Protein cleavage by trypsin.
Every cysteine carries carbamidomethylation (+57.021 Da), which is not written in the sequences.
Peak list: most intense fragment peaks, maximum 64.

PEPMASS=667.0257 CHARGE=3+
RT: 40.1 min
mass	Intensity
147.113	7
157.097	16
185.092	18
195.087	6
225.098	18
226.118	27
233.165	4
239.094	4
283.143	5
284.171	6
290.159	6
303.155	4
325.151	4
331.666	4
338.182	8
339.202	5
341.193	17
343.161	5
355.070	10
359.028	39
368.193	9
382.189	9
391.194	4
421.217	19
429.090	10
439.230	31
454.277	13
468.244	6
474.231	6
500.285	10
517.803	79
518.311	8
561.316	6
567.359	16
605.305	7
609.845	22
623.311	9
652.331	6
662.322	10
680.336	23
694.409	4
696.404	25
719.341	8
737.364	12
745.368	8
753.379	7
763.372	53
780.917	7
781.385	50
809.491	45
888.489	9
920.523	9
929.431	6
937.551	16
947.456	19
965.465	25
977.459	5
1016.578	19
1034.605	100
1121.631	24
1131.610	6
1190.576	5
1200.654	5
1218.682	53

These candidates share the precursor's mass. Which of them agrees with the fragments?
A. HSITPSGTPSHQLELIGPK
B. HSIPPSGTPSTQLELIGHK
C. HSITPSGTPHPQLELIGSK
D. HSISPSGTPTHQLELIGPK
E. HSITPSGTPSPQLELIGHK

Answer: E

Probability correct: 99%
Assignments: 147.113 -> y1 | 157.097 -> internal-PS-CO | 185.092 -> internal-PS | 195.087 -> internal-GH | 225.098 -> b2 | 226.118 -> internal-PQ | 284.171 -> y2 | 303.155 -> b6-H2O²⁺ | 331.666 -> b7-H2O²⁺ | 338.182 -> b3 | 339.202 -> internal-PQL | 341.193 -> y3 | 343.161 -> internal-TPSG | 382.189 -> b8-H2O²⁺ | 391.194 -> b8²⁺ | 421.217 -> b4-H2O | 439.230 -> b4 | 454.277 -> y4 | 468.244 -> internal-PQLE | 474.231 -> b10-H2O²⁺ | 517.803 -> y9²⁺ | 561.316 -> y10²⁺ | 567.359 -> y5 | 605.305 -> b6-H2O | 609.845 -> y11²⁺ | 623.311 -> b6 | 652.331 -> b13²⁺ | 662.322 -> b7-H2O | 680.336 -> b7 | 694.409 -> internal-PQLELI | 696.404 -> y6 | 763.372 -> b8-H2O | 780.917 -> y15²⁺ | 781.385 -> b8 | 809.491 -> y7 | 920.523 -> y8-NH3 | 937.551 -> y8 | 947.456 -> b10-H2O | 965.465 -> b10 | 1016.578 -> y9-H2O | 1034.605 -> y9 | 1121.631 -> y10 | 1190.576 -> b12 | 1218.682 -> y11